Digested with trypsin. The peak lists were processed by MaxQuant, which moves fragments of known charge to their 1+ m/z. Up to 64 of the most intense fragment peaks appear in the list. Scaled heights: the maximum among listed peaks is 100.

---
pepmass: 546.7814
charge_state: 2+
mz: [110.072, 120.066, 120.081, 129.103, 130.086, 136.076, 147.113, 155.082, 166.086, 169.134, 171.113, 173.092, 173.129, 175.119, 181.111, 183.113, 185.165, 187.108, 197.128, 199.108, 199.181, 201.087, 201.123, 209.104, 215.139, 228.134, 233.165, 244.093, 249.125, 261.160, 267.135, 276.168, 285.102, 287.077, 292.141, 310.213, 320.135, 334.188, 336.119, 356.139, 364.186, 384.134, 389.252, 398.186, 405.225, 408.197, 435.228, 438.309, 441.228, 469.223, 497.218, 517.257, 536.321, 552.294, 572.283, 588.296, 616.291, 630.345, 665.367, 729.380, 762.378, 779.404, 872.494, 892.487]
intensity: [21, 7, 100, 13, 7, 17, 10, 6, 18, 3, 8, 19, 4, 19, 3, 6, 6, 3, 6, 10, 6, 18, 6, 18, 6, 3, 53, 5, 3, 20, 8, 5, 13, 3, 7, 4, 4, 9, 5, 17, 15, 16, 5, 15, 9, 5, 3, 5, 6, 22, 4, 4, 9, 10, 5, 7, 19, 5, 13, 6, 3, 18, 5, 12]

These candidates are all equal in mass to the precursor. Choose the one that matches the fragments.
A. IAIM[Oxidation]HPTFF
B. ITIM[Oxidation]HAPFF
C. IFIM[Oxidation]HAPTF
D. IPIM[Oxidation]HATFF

C, i.e. IFIM[Oxidation]HAPTF.

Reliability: firm, 99%
Interpreted peaks: 110.072 Imm-H; 120.081 Imm-F; 166.086 y1+; 233.165 a2+; 249.125 y2-H2O+; 261.160 b2+; 267.135 y2+; 356.139 internal M[Oxidation]HA; 364.186 y3+; 398.186 internal IM[Oxidation]H; 408.197 internal FIM[Oxidation]; 435.228 y4+; 469.223 internal IM[Oxidation]HA; 572.283 y5+; 729.380 b6+